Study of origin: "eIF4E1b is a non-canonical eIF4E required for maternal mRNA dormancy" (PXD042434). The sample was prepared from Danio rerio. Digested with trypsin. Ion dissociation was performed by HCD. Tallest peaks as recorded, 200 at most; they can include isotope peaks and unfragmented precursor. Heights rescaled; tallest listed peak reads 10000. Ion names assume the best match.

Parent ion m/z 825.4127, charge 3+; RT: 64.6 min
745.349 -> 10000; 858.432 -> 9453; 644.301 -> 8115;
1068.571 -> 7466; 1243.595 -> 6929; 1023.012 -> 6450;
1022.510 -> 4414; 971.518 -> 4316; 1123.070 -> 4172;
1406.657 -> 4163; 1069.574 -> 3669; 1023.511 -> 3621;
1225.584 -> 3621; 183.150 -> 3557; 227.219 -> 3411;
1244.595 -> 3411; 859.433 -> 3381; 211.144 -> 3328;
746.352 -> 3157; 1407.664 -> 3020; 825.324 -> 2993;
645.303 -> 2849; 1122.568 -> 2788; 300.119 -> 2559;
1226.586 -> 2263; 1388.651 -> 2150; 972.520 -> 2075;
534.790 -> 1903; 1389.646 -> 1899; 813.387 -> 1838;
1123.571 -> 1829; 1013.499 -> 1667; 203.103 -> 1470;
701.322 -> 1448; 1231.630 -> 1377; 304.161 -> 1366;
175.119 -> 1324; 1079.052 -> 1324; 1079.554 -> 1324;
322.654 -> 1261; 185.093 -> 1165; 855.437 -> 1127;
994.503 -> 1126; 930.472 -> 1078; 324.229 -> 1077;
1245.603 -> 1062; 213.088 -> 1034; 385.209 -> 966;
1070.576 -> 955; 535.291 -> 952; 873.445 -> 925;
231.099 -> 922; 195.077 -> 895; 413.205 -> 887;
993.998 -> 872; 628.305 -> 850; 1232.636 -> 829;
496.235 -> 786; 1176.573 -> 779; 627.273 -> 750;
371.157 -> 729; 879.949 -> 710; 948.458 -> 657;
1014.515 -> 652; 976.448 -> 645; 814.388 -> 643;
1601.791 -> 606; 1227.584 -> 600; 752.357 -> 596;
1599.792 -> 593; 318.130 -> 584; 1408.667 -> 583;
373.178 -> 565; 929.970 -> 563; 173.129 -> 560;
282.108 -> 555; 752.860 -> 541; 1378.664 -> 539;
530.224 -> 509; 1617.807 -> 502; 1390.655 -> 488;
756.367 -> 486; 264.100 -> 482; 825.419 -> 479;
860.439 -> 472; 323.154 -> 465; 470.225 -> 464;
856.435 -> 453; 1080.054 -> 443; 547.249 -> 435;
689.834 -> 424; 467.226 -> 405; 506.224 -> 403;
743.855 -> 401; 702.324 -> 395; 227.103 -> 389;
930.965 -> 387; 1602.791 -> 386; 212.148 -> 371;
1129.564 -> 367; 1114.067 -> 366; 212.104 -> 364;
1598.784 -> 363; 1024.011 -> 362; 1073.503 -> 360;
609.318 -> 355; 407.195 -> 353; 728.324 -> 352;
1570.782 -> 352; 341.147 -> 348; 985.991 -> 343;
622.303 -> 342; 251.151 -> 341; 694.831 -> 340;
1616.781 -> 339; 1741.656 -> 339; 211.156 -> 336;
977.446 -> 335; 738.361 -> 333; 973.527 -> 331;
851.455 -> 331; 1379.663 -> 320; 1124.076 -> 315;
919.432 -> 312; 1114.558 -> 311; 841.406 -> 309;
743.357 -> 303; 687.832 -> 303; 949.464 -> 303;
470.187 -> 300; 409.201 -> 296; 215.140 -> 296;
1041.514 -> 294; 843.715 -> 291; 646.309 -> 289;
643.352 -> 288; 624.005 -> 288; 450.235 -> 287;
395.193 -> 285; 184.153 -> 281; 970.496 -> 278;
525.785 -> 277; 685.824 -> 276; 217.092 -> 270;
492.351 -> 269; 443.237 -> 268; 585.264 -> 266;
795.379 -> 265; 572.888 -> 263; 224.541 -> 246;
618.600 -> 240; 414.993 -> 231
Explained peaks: 175.119 -> y1; 183.150 -> internal PL-CO; 184.153 -> internal PL-CO isotope; 203.103 -> a2; 211.144 -> internal PL; 212.104 -> internal PN; 212.148 -> internal PL isotope; 213.088 -> b2-H2O; 215.140 -> internal IT; 231.099 -> b2; 300.119 -> b3-H2O; 304.161 -> y2; 318.130 -> b3; 322.654 -> y5++; 323.154 -> y5++ isotope; 324.229 -> internal PLI; 341.147 -> internal PNE; 371.157 -> internal PASD; 373.178 -> y6++; 413.205 -> b4-H2O; 443.237 -> internal GQTR; 470.187 -> internal PNEE; 470.225 -> b5-H2O; 525.785 -> y9-H2O++; 530.224 -> y4-NH3; 534.790 -> y9++; 535.291 -> y9++ isotope; 547.249 -> y4; 622.303 -> b12++; 627.273 -> y5-NH3; 644.301 -> y5; 645.303 -> y5 isotope; 646.309 -> y5 2nd isotope; 694.831 -> b13-H2O++; 728.324 -> y6-NH3; 743.357 -> b14-H2O++; 743.855 -> b14-H2O++ isotope; 745.349 -> y6; 746.352 -> y6 isotope; 752.357 -> b14++; 752.860 -> b14++ isotope; 841.406 -> y7-NH3; 855.437 -> b8-H2O; 856.435 -> b8-H2O isotope; 858.432 -> y7; 859.433 -> y7 isotope; 860.439 -> y7 2nd isotope; 873.445 -> b8; 929.970 -> y16++; 930.472 -> y16++ isotope; 970.496 -> b9; 971.518 -> y8; 972.520 -> y8 isotope; 973.527 -> y8 2nd isotope; 993.998 -> y17++; 994.503 -> y17++ isotope; 1013.499 -> y18-H2O++; 1022.510 -> y18++; 1023.012 -> y18++ isotope; 1023.511 -> y18++ 2nd isotope; 1024.011 -> y18++ 3rd isotope; 1068.571 -> y9; 1069.574 -> y9 isotope; 1070.576 -> y9 2nd isotope; 1079.052 -> y19++; 1079.554 -> y19++ isotope; 1080.054 -> y19++ 2nd isotope; 1122.568 -> y20++; 1123.070 -> y20++ isotope; 1123.571 -> y20++ 2nd isotope; 1124.076 -> y20++ 3rd isotope; 1225.584 -> b12-H2O; 1226.586 -> b12-H2O isotope; 1227.584 -> b12-H2O 2nd isotope; 1231.630 -> y10; 1232.636 -> y10 isotope; 1243.595 -> b12; 1244.595 -> b12 isotope; 1245.603 -> b12 2nd isotope; 1378.664 -> a13; 1379.663 -> a13 isotope; 1388.651 -> b13-H2O; 1389.646 -> b13-H2O isotope; 1390.655 -> b13-H2O 2nd isotope; 1406.657 -> b13; 1407.664 -> b13 isotope; 1408.667 -> b13 2nd isotope; 1598.784 -> b15-H2O; 1599.792 -> b15-H2O isotope; 1601.791 -> y14; 1602.791 -> y14 isotope; 1616.781 -> b15
Best match: ETSLGQTRPASDYPLITPNEER
Confidence in the match: 99%
Other possibilities: nothing close
Modified residues: none; Calculated monoisotopic mass: 2473.2085 Da; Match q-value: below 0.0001; Source protein: Coatomer subunit beta' (copb2, Q6JWU7); Protein's organism: Danio rerio; Residues the ladder does not order: E1-T2, T7-R8, A10-D12, N19-E20